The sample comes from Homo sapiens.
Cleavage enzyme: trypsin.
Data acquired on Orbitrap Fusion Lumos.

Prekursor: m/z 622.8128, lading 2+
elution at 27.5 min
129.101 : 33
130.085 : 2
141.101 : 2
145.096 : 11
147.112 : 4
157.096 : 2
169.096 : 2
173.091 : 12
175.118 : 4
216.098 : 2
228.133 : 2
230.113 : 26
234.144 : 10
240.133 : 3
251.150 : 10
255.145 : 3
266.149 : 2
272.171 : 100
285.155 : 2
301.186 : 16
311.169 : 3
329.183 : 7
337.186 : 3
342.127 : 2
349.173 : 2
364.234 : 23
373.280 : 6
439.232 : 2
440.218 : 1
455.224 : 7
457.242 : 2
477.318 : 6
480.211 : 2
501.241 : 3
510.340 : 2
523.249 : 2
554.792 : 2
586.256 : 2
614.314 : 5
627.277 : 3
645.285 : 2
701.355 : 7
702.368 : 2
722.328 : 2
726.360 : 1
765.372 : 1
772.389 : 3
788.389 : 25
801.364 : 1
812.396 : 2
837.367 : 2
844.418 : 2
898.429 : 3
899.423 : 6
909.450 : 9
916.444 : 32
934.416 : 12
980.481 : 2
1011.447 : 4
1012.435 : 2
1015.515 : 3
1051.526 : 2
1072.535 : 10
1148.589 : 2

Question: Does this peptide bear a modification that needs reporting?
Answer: No, nothing to report.

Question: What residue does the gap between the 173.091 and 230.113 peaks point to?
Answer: With a residue mass of 57.021, glycine (G) matches the gap of 57.022.

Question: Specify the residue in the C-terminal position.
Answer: R, arginine.

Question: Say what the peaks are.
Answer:
* 175.118 = y1
* 272.171 = y2
* 501.241 = y4
* 701.355 = y6
* 788.389 = y7
* 916.444 = y8
* 1015.515 = y9
* 1072.535 = y10
* 173.091 = b2
* 230.113 = b3
* 329.183 = b4
* 457.242 = b5
* 255.145 = y2-NH3
* 898.429 = y8-H2O
* 899.423 = y8-NH3
* 311.169 = b4-H2O
* 439.232 = b5-H2O
* 145.096 = a2
* 301.186 = a4
* 129.101 = internal GV-CO
* 157.096 = internal GV
* 216.098 = internal QS
* 228.133 = internal VQ
* 285.155 = internal GVQ

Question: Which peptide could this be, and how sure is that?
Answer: TAGVQSSLNDPR (confidence 0.99)

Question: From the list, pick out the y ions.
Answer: y1, y2, y4, y6, y7, y8, y9 and y10.

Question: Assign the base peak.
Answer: m/z 272.171 is identified as y2, representing the last 2 residues (PR), charge 1+.